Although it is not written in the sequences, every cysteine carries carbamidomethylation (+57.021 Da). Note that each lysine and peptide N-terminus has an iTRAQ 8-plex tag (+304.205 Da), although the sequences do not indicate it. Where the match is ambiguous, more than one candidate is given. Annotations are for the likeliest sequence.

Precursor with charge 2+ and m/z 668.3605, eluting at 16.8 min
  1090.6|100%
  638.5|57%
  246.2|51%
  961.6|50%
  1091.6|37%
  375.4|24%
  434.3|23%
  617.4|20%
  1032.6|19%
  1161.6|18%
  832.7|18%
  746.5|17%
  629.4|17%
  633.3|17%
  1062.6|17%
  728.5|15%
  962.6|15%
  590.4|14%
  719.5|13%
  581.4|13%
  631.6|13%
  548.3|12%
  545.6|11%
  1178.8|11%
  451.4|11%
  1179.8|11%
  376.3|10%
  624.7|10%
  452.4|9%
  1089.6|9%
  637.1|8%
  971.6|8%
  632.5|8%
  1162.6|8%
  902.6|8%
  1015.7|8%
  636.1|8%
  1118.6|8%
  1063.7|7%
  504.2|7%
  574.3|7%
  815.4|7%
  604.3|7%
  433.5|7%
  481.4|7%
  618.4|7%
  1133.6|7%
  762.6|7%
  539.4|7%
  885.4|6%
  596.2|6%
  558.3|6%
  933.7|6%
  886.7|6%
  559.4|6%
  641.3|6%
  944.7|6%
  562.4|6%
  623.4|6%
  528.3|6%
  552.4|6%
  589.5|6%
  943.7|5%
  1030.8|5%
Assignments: 246.2 y2 +AR; 375.4 y3 +E; 504.2 y4 +E; 617.4 y5 +L; 746.5 y6 +E; 902.6 y7 +R; 434.3 b1 +E; 590.4 b2 +R; 719.5 b3 +E; 832.7 b4 +L; 961.6 b5 +E; 1090.6 b6 +E; 1161.6 b7 +A; 581.4 b7^2; 728.5 y6-H2O; 885.4 y7-NH3; 943.7 b5-H2O; 944.7 b5-NH3; 562.4 a2; 618.4 y5 iso1; 962.6 b5 iso1; 1091.6 b6 iso1; 1162.6 b7 iso1
Proposed peptide: ERELEEAR 0.99
PTMs: only the fixed ones; Monoisotopic mass: 1334.7097 Da; Explained intensity: 54%; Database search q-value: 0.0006; Neutral mass: 1334.706 Da; Order not shown by the fragments: none

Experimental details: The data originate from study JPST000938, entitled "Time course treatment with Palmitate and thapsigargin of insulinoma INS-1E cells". The sample was prepared from Rattus rattus. Proteolytic enzyme: trypsin. Spectra were acquired by CID fragmentation; the instrument was LTQ Orbitrap Velos. Low-resolution MS/MS; allow 0.5 m/z on fragment masses.